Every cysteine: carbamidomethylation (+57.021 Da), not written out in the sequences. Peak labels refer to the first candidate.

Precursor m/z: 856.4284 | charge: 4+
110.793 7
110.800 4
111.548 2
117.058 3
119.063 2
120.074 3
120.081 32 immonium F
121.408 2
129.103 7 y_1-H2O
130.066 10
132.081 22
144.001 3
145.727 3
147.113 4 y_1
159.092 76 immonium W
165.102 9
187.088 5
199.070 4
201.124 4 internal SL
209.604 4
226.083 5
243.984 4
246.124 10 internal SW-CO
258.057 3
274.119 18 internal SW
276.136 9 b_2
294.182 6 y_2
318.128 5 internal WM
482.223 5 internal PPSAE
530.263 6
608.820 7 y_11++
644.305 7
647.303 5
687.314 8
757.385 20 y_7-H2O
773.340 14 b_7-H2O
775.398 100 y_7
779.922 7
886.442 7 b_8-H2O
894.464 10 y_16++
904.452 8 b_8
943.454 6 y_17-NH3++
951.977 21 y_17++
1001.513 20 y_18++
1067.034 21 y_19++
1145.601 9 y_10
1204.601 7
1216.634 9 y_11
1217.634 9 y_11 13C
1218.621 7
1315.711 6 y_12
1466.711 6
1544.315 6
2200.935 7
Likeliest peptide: FQDALESLLSWMVDTEELVANQKPPSAEFK
Match probability: 0.90
Calculated mass: 3421.6752 Da | Mass error: +2.7 ppm | From protein: Dystonin (DST, Q03001) | Residues: 5397-5426 | Observed mass: 3421.684 Da | Residues whose order the peaks leave open: F1-Q2, D3-L8, L9-W11, T15-L18, N21-K23, P24-E28

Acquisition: The sample was prepared from Homo sapiens. Enzyme used for proteolysis: trypsin. Fragmented using HCD.